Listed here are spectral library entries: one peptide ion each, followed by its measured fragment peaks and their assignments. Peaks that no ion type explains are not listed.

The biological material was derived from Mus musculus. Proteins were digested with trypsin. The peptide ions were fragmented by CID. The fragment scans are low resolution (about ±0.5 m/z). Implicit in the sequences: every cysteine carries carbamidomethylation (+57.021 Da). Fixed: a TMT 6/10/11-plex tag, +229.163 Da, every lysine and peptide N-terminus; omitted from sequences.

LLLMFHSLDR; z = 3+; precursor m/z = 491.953
486.2=100 "parent-H2O+++"|314.3=27 "y5++"|700.3=25 "b4"|847.4=24 "b5"|627.2=24 "y5"|569.2=18 "b3"
650.2=17 "b9++"|848.4=16 "b5 isotope"|175.1=14 "y1"|387.9=14 "y6++"|536.5=13 "b7++"|701.4=12 "b4 isotope"
403.2=9 "y3"|570.3=8 "b3 isotope"|628.2=8 "y5 isotope"|774.2=6 "y6"|456.1=6 "b2"|378.6=4 "y6-H2O++"
438.2=3 "b2-H2O"
How sure: 99%

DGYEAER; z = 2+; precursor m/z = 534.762
694.2=100 "b4"|894.3=99 "b6"|375.2=64 "y3"|525.9=57 "parent-H2O++"|724.2=56 "y6"|345.2=46 "b1"
765.3=39 "b5"|175.1=27 "y1"|565.3=18 "b3"|895.4=15 "b6 isotope"|667.0=12 "y5"|866.3=10 "a6"
695.3=10 "b4 isotope"|725.3=7 "y6 isotope"|376.3=6 "y3 isotope"|287.2=6 "y2-NH3"|504.3=6 "y4"|402.2=5 "b2"
358.2=5 "y3-NH3"
How sure: 99%